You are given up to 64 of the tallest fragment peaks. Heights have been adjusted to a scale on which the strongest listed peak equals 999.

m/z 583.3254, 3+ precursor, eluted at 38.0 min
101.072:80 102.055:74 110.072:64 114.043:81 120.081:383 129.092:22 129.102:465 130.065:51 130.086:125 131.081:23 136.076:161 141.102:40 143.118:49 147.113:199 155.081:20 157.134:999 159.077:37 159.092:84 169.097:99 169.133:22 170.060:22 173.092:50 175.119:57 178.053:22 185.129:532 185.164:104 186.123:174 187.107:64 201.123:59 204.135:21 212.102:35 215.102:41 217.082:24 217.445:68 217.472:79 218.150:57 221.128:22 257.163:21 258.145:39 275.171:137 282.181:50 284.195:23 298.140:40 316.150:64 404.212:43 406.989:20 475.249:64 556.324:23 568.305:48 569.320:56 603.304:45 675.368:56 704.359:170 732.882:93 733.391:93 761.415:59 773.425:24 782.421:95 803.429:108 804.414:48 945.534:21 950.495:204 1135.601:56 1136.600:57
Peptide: ALVDTLK[+57.0215]FVTQAEGAK
Probability correct: 90%
Modifications: carbamidomethylation on K7
Protein: Apolipoprotein B-100 (APOB, P04114)
Organism: Homo sapiens
Order not fixed by the main ion series: A1-L2, T5-L6
Annotation: 101.072: Q immonium; 102.055: E immonium; 120.081: F immonium; 129.102: y1-H2O; 130.086: y1-NH3; 147.113: y1; 157.134: a2; 185.129: b2; 187.107: int(VD-CO); 201.123: y2-NH3; 215.102: int(VD); 217.082: int(DT); 218.150: y2; 258.145: y3-NH3; 275.171: y3; 284.195: b3; 298.140: int(VDT-H2O); 316.150: int(VDT); 404.212: y4; 475.249: y5; 568.305: y10^2; 603.304: y6; 675.368: y12^2; 704.359: y7; 732.882: y13^2; 773.425: y14-H2O^2; 782.421: y14^2; 803.429: y8; 945.534: b8; 950.495: y9; 1135.601: y10; 1136.600: y10 iso1

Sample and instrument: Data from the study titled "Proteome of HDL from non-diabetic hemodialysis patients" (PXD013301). Species of origin: Homo sapiens. Proteins were cut into peptides with trypsin. The instrument was Q Exactive.